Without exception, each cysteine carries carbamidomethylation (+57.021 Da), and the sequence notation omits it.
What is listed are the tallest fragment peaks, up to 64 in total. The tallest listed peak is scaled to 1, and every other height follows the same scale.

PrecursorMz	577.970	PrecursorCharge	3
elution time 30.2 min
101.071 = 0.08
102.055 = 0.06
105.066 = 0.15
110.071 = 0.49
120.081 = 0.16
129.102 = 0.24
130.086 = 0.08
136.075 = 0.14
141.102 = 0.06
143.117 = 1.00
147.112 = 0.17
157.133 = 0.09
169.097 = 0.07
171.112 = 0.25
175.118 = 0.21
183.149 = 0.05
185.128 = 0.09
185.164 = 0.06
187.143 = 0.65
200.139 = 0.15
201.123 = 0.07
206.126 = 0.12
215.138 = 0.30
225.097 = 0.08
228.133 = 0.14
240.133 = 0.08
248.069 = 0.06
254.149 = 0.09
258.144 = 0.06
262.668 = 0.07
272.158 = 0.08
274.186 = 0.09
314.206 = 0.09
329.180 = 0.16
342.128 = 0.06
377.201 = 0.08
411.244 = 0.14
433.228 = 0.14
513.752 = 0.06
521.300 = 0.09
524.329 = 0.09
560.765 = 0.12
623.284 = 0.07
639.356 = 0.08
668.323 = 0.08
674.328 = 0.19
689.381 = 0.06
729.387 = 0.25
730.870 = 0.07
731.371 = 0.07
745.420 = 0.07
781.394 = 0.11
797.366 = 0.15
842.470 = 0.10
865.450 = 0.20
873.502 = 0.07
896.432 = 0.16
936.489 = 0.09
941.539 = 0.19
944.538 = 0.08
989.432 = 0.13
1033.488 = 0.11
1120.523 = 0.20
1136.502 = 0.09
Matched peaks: nothing assigned
Rank 1: no peptide assigned

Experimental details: The sample: organism: Homo sapiens; material: ancient dental calculus; protein fraction: insoluble (GuHCl). Enzymatic digestion was performed using trypsin.